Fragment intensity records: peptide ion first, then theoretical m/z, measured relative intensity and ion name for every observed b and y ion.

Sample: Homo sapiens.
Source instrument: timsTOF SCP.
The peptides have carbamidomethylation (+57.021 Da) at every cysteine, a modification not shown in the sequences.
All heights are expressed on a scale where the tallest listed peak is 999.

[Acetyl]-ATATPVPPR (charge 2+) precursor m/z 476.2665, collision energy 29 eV
<pre>
m/z 215.103; i 121; id b_2
m/z 272.172; i 109; id y_2
m/z 286.140; i 123; id b_3
m/z 369.224; i 999; id y_3
m/z 387.187; i 144; id b_4
m/z 468.293; i 259; id y_4
m/z 565.346; i 886; id y_5
m/z 666.393; i 177; id y_6
m/z 737.430; i 127; id y_7
m/z 838.478; i 84; id y_8
</pre>

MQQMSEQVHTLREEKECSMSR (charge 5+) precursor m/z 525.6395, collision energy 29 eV
<pre>
m/z 388.165; i 547; id b_3
m/z 393.191; i 817; id y_3
m/z 449.199; i 408; id y_7 2+
m/z 480.223; i 452; id y_4
m/z 600.760; i 591; id b_10 2+
m/z 606.237; i 209; id b_5
m/z 640.254; i 321; id y_5
m/z 656.293; i 356; id y_10 2+
m/z 712.835; i 999; id y_11 2+
m/z 763.359; i 278; id y_12 2+
m/z 769.297; i 608; id y_6
m/z 831.888; i 209; id y_13 2+
m/z 863.339; i 200; id b_7
m/z 864.396; i 96; id b_14 2+
m/z 881.422; i 417; id y_14 2+
m/z 897.392; i 374; id y_7
m/z 1026.434; i 452; id y_8
m/z 1155.477; i 799; id y_9
</pre>

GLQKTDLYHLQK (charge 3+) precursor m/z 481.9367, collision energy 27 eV
<pre>
m/z 275.171; i 573; id y_2
m/z 299.171; i 528; id b_3
m/z 344.692; i 932; id y_5 2+
m/z 388.255; i 864; id y_3
m/z 509.272; i 775; id y_8 2+
m/z 525.314; i 786; id y_4
m/z 528.777; i 730; id b_9 2+
m/z 573.319; i 752; id y_9 2+
m/z 585.319; i 370; id b_10 2+
m/z 637.349; i 584; id y_10 2+
m/z 643.341; i 674; id b_6
m/z 649.349; i 561; id b_11 2+
m/z 688.378; i 999; id y_5
m/z 756.425; i 270; id b_7
m/z 801.462; i 584; id y_6
m/z 916.489; i 494; id y_7
m/z 919.488; i 505; id b_8
m/z 1017.536; i 292; id y_8
</pre>

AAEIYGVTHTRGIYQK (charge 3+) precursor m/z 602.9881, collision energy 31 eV
<pre>
m/z 272.124; i 203; id b_3
m/z 275.171; i 272; id y_2
m/z 385.208; i 385; id b_4
m/z 433.248; i 497; id y_7 2+
m/z 438.235; i 513; id y_3
m/z 501.778; i 272; id y_8 2+
m/z 548.271; i 337; id b_5
m/z 552.301; i 502; id y_9 2+
m/z 601.836; i 748; id y_10 2+
m/z 630.346; i 502; id y_11 2+
m/z 704.361; i 251; id b_7
m/z 711.878; i 588; id y_12 2+
m/z 764.441; i 118; id y_6
m/z 768.420; i 999; id y_13 2+
m/z 832.941; i 320; id y_14 2+
m/z 865.489; i 310; id y_7
m/z 868.460; i 262; id y_15 2+
m/z 1002.548; i 224; id y_8
m/z 1103.596; i 289; id y_9
</pre>

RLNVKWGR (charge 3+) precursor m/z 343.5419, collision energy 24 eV
<pre>
m/z 232.140; i 314; id y_2
m/z 384.235; i 444; id b_3
m/z 418.220; i 999; id y_3
m/z 546.315; i 355; id y_4
m/z 611.399; i 294; id b_5
</pre>

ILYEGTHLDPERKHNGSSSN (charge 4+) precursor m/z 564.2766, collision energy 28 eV
<pre>
m/z 227.175; i 545; id b_2
m/z 307.125; i 539; id y_3
m/z 394.157; i 255; id y_4
m/z 451.178; i 559; id y_5
m/z 493.742; i 354; id y_9 2+
m/z 558.263; i 609; id y_10 2+
m/z 565.221; i 475; id y_6
m/z 606.789; i 850; id y_11 2+
m/z 664.303; i 999; id y_12 2+
m/z 702.280; i 283; id y_7
m/z 720.845; i 559; id y_13 2+
m/z 789.374; i 354; id y_14 2+
m/z 814.409; i 198; id b_7
m/z 868.409; i 567; id y_16 2+
m/z 902.460; i 170; id b_15 2+
m/z 932.930; i 559; id y_17 2+
m/z 986.476; i 432; id y_9
m/z 1014.462; i 602; id y_18 2+
m/z 1212.572; i 135; id y_11
</pre>

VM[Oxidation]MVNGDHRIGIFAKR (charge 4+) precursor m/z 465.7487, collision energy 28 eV
<pre>
m/z 303.214; i 471; id y_2
m/z 374.251; i 650; id y_3
m/z 378.152; i 481; id b_3
m/z 480.809; i 858; id y_8 2+
m/z 521.319; i 547; id y_4
m/z 549.338; i 349; id y_9 2+
m/z 635.362; i 264; id y_11 2+
m/z 691.425; i 556; id y_6
m/z 692.384; i 999; id y_12 2+
m/z 741.918; i 811; id y_13 2+
m/z 804.509; i 415; id y_7
m/z 807.438; i 622; id y_14 2+
m/z 843.434; i 547; id b_15 2+
</pre>

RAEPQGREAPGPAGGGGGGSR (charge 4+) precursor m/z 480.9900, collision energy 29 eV
<pre>
m/z 228.146; i 406; id b_2
m/z 245.622; i 475; id y_6 2+
m/z 319.172; i 393; id y_3
m/z 357.188; i 262; id b_3
m/z 376.194; i 275; id y_4
m/z 386.688; i 837; id y_10 2+
m/z 433.215; i 162; id y_5
m/z 454.241; i 293; id b_4
m/z 462.736; i 500; id b_8 2+
m/z 463.726; i 437; id y_12 2+
m/z 490.237; i 331; id y_6
m/z 498.254; i 381; id b_9 2+
m/z 499.244; i 187; id y_13 2+
m/z 546.781; i 518; id b_10 2+
m/z 547.258; i 275; id y_7
m/z 575.292; i 999; id b_11 2+
m/z 604.280; i 269; id y_8
m/z 639.321; i 462; id b_6
m/z 675.317; i 549; id y_9
</pre>